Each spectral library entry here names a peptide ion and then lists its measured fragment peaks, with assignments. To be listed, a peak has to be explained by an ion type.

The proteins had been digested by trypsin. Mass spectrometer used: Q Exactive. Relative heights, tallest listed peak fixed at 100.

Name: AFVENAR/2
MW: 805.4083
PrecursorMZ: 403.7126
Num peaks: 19
112.088 1 imm R-NH3
120.081 100 imm F
158.093 6 y1-NH3
175.119 14 y1
186.088 2 NA internal
191.118 50 a2
201.124 4 VE-CO internal
219.113 10 b2
226.083 3 EN-H2O internal
229.119 3 VE internal
244.092 2 EN internal
246.155 3 y2
343.169 7 y3-NH3
360.199 14 y3
471.230 3 y4-H2O
472.220 2 y4-NH3
489.241 31 y4
571.287 2 y5-NH3
588.311 66 y5
Probability correct: 99%

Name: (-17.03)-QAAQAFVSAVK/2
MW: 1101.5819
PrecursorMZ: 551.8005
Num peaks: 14
101.072 29 imm Q
120.082 61 imm F
129.103 100 y1-H2O
130.086 22 y1-NH3
147.113 41 y1
183.077 10 b2
226.119 18 a3
246.184 13 y2
271.139 25 AAQ internal
382.172 9 b4
404.252 18 y4
453.206 10 b5
503.321 13 y5
650.390 10 y6
Probability correct: 99%

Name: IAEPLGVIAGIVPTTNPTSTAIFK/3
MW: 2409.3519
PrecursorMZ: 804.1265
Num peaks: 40
120.081 13 imm F
129.103 12 y1-H2O
130.086 9 y1-NH3
147.113 12 y1
157.134 24 a2
171.113 29 LG internal
181.097 19 PT-H2O internal
183.149 18 PL-CO internal
185.128 43 b2
199.108 24 PT internal
201.087 7 AE internal
211.145 16 PL internal
242.150 22 IAG internal
268.166 30 PLG internal
270.180 8 LGV internal
294.181 30 y2
314.171 9 b3
341.219 16 GVIA internal
355.235 8 IAGI internal
367.234 49 PLGV internal
407.265 9 y3
414.198 21 PTTN internal
458.225 16 PTSTA internal
480.319 32 PLGVI internal
551.355 21 PLGVIA internal
571.308 12 PTSTAI internal
579.347 7 y5
581.329 7 b6
666.381 15 y6
680.398 49 b7
767.433 9 y7
793.475 22 b8
864.485 100 y8
921.540 35 b10
978.525 16 y9
1079.571 16 y10
1180.624 9 y11
1259.660 7 y12-H2O
1260.652 7 y12-NH3
1277.676 96 y12
Probability correct: 99%

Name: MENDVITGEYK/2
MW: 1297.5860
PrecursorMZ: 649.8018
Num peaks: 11
104.052 64 imm M
129.102 100 y1-H2O
130.086 52 y1-NH3
136.076 34 imm Y
147.113 60 y1
233.096 69 a2
261.091 24 b2
310.174 43 y2
329.145 37 NDV internal
496.239 26 y4
597.292 51 y5
Probability correct: 99%